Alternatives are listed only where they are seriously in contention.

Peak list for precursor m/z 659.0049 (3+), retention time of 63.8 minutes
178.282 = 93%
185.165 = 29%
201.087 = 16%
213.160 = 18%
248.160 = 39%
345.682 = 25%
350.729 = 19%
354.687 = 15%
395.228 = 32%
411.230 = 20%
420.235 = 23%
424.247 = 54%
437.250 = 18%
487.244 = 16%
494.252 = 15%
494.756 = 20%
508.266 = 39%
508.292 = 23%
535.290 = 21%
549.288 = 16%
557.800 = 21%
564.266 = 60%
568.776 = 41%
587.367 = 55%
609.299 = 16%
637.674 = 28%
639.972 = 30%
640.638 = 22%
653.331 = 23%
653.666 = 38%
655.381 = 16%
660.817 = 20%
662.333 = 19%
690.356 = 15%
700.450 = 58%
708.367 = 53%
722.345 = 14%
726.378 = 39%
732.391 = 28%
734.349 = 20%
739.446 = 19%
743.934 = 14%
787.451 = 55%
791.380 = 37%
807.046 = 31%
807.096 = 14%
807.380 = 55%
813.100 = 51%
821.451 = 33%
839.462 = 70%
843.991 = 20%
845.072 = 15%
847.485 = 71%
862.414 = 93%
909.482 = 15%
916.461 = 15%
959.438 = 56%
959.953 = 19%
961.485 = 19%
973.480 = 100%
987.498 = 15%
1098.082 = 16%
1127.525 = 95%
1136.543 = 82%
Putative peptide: HSVITSTLYGNM[Oxidation]FLFTK - very high
Mods: oxidation on M12
Chemical formula: C91H139N21O26S
Error: +0.4 ppm
Share of listed intensity explained: 35%
Bond coverage: 9 of 16
Protein match: Type II restriction enzyme BsuMI component YdjA (ydjA, O34303)
Species: Bacillus subtilis
Peak labels:
178.282 = 93% ?
185.165 = 29% ?
201.087 = 16% ?
213.160 = 18% ?
248.160 = 39% y2
345.682 = 25% ?
350.729 = 19% ?
354.687 = 15% b7-H2O²⁺
395.228 = 32% y3
411.230 = 20% b8-H2O²⁺
420.235 = 23% b8²⁺
424.247 = 54% ?
437.250 = 18% b4
487.244 = 16% y8²⁺
494.252 = 15% ?
494.756 = 20% ?
508.266 = 39% ?
508.292 = 23% ?
535.290 = 21% ?
549.288 = 16% ?
557.800 = 21% ?
564.266 = 60% ?
568.776 = 41% y9²⁺
587.367 = 55% ?
609.299 = 16% ?
637.674 = 28% parent-CH4SO³⁺
639.972 = 30% ?
640.638 = 22% ?
653.331 = 23% parent-NH3³⁺
653.666 = 38% parent-NH3³⁺ 13C
655.381 = 16% y5
660.817 = 20% b12²⁺
662.333 = 19% ?
690.356 = 15% ?
700.450 = 58% ?
708.367 = 53% b7-H2O
722.345 = 14% ?
726.378 = 39% b7
732.391 = 28% ?
734.349 = 20% b13²⁺
739.446 = 19% ?
743.934 = 14% ?
787.451 = 55% ?
791.380 = 37% ?
807.046 = 31% ?
807.096 = 14% ?
807.380 = 55% ?
813.100 = 51% ?
821.451 = 33% b8-H2O
839.462 = 70% b8
843.991 = 20% ?
845.072 = 15% ?
847.485 = 71% ?
862.414 = 93% ?
909.482 = 15% y8-CH4SO
916.461 = 15% y7
959.438 = 56% ?
959.953 = 19% ?
961.485 = 19% ?
973.480 = 100% y8
987.498 = 15% ?
1098.082 = 16% ?
1127.525 = 95% ?
1136.543 = 82% y9

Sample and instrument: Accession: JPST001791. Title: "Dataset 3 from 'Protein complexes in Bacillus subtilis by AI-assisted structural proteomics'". organism=Bacillus subtilis subsp. subtilis str. 168. Cells crosslinked in suspension with DSSO, lysed; soluble proteome fractionated by protein SEC into pools; tryptic digestion; crosslinked peptides enriched by SCX and separated by peptide SEC; Orbitrap Fusion Lumos or Q Exactive HF LC-MS/MS. Conditions of this sample: strain: 168; material: cells, soluble proteome; treatment: in-cell crosslinking with DSSO; extract: crosslinked peptides enriched by cation exchange and size exclusion chromatography. Protein cleavage by trypsin. MS used: Orbitrap Fusion Lumos.